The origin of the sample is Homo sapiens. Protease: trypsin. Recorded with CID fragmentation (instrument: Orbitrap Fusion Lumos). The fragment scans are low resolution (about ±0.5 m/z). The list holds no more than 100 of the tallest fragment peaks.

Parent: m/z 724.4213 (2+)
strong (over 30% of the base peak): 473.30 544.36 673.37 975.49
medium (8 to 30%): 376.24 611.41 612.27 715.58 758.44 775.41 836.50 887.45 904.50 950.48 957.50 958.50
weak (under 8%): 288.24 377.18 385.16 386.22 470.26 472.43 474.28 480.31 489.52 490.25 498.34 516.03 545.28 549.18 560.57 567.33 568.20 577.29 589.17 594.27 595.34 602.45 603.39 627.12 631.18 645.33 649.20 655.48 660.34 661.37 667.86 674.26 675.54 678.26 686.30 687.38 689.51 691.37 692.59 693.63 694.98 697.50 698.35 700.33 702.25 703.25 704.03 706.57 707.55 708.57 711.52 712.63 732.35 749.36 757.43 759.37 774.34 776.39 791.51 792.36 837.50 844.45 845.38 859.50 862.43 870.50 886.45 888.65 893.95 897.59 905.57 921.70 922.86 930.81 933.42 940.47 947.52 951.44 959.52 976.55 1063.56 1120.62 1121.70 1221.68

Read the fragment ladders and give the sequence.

The precursor at m/z 724.4213, charge 2+, has a neutral mass of 1446.828 Da.

y series from the C-terminal end, starting value H2O + H+ (19.018):
y1 376.24: +357.22 = K(+229.16)
y2 473.30: +97.06 = P
y3 544.36: +71.06 = A
y4 673.37: +129.01 = E
y5 836.50: +163.13 = Y
y6 950.48: +113.98 = N
y7 1063.56: +113.08 = L/I
y8 1120.62: +57.06 = G
y9 1221.68: +101.06 = T
Beyond the last y ion, up to the whole peptide (MH+): 226.16 = a gap, perhaps E + P, or L/I + L/I

In the b series, reading runs from the N-terminus and begins at a proton (1.007):
b? 385.16: +384.15 = a gap, not read here
b? 498.34: +113.18 = L/I
b? 775.41: +277.07 = a gap, perhaps N + Y
b? 904.50: +129.09 = E
b? 975.49: +70.99 = A
From the last b ion to the whole peptide (MH+, less water): 454.33 = a gap, perhaps K(+229.16) + P

That gives [226.16]TGLNYEAPK(tmt); these steps do not settle the rest. Leu and Ile weigh the same, so both are written L.

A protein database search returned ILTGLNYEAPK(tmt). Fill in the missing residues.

226.16: IL, 226.168 by calculation
Its calculated mass is 1446.829 Da, and the precursor gives 1446.828.

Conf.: 99%
Annotated peaks: 376.24 y1 | 377.18 y1 isotope | 385.16 b4 | 473.30 y2 | 474.28 y2 isotope | 480.31 b5-H2O | 498.34 b5 | 544.36 y3 | 545.28 y3 isotope | 594.27 b6-H2O | 595.34 b6-NH3 | 611.41 y9++ | 673.37 y4 | 674.26 y4 isotope | 715.58 precursor-H2O++ | 757.43 b7-H2O | 758.44 b7-NH3 | 759.37 b7-NH3 isotope | 775.41 b7 | 776.39 b7 isotope | 836.50 y5 | 837.50 y5 isotope | 886.45 b8-H2O | 887.45 b8-NH3 | 904.50 b8 | 905.57 b8 isotope | 947.52 a9 | 950.48 y6 | 951.44 y6 isotope | 957.50 b9-H2O | 958.50 b9-NH3 | 959.52 b9-NH3 isotope | 975.49 b9 | 976.55 b9 isotope | 1063.56 y7 | 1120.62 y8 | 1121.70 y8 isotope | 1221.68 y9